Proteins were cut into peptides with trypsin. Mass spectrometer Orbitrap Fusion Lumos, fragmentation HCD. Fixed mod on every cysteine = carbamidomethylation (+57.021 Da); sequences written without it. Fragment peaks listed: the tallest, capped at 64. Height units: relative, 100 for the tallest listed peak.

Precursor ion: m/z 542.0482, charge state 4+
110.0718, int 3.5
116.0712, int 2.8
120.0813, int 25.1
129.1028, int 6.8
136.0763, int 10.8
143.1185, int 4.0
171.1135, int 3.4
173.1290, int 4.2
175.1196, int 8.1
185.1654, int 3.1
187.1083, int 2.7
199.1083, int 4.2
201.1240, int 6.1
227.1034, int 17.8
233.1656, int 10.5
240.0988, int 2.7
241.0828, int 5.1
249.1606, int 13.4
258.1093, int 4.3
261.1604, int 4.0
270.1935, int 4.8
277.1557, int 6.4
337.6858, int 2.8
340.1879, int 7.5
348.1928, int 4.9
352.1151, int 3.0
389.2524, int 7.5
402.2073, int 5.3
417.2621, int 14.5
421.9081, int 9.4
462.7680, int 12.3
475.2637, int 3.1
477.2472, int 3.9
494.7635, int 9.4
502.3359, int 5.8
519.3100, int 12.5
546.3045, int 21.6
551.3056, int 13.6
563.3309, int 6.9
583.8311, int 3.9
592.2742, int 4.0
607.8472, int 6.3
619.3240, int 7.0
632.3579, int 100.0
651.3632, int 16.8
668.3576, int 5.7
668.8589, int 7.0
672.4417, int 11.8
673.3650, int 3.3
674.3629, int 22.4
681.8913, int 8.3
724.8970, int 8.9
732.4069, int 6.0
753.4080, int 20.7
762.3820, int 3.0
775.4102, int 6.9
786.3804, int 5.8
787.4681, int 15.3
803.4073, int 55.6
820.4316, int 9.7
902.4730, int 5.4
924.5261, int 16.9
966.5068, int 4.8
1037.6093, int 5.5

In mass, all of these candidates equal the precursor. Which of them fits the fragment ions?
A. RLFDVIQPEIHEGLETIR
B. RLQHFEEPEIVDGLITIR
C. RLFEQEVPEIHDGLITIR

Answer: C

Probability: 0.99
Fragment assignments: 110.0718 is H immonium, 120.0813 is F immonium, 143.1185 is internal-GL-CO, 171.1135 is internal-GL, 175.1196 is y1, 199.1083 is internal-PE-CO, 227.1034 is internal-PE, 233.1656 is internal-LF-CO, 240.0988 is internal-EQ-H2O, 258.1093 is internal-EQ, 261.1604 is internal-LF, 270.1935 is b2, 337.6858 is b5^2, 340.1879 is internal-PEI, 389.2524 is y3, 402.2073 is b6^2, 417.2621 is b3, 421.9081 is y11^3, 462.7680 is y8^2, 477.2472 is internal-PEIH, 502.3359 is y4, 519.3100 is y9^2, 546.3045 is b4, 583.8311 is y10^2, 592.2742 is internal-PEIHD, 632.3579 is y11^2, 672.4417 is y6, 674.3629 is b5, 681.8913 is y12^2, 775.4102 is a6, 786.3804 is b6-NH3, 787.4681 is y7, 803.4073 is b6, 902.4730 is b7, 924.5261 is y8, 1037.6093 is y9